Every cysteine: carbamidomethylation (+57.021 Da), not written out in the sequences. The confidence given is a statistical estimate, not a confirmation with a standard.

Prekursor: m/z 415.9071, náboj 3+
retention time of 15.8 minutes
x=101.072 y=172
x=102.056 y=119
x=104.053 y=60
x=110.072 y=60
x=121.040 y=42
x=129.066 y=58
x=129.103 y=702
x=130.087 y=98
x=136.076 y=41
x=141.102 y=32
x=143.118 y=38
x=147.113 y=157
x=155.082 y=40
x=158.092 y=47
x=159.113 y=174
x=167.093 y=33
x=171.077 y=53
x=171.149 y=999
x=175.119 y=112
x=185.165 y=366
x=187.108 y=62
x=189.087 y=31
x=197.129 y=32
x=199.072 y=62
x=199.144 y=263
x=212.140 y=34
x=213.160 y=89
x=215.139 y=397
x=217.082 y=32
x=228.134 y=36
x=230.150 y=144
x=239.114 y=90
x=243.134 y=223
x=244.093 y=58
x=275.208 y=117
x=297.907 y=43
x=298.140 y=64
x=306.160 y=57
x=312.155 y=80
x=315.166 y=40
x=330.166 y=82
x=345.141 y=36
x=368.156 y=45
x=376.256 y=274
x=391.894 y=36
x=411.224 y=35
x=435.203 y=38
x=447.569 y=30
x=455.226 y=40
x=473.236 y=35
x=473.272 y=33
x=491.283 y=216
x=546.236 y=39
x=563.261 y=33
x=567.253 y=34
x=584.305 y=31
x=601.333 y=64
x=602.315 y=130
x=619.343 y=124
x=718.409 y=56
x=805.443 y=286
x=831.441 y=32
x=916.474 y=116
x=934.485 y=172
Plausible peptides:
1. VVIESVQDTKK (99%)
Chemical formula: C54H96N14O19 | Theoretical neutral mass: 1244.6976 Da | Precursor error: +1.5 ppm | Share of listed intensity explained: 82% | Species: Equus caballus | Precursor neutral mass: 1244.699 Da | Order not fixed by the main ion series: none
Ion assignments: immonium Q 101.07; immonium E 102.06; y1-H2O 129.10; y1-NH3 130.09; y1 147.11; internal SV-CO 159.11; a2 171.15; internal VI-CO 185.17; internal SV 187.11; internal ES-CO 189.09; internal ES-H2O 199.07; b2 199.14; internal TK-H2O 212.14; internal VI 213.16; internal IE-CO 215.14; internal ES 217.08; internal VQ 228.13; internal TK 230.15; internal IE 243.13; internal QD 244.09; y2 275.21; internal IES-H2O 312.16; internal SVQ 315.17; internal IES 330.17; internal QDT 345.14; y3 376.26; internal QDTK 473.24; y4-H2O 473.27; y4 491.28; y5-H2O 601.33; y5-NH3 602.32; y5 619.34; y6 718.41; y7 805.44; y8-H2O 916.47; y8 934.49

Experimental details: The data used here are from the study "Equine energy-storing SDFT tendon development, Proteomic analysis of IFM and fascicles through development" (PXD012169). The sample was sourced from Equus caballus. Sample conditions: material: superficial digital flexor tendon interfascicular matrix; time: foetus (6-9 months gestation). Cleaved with trypsin. Instrument used: Q Exactive.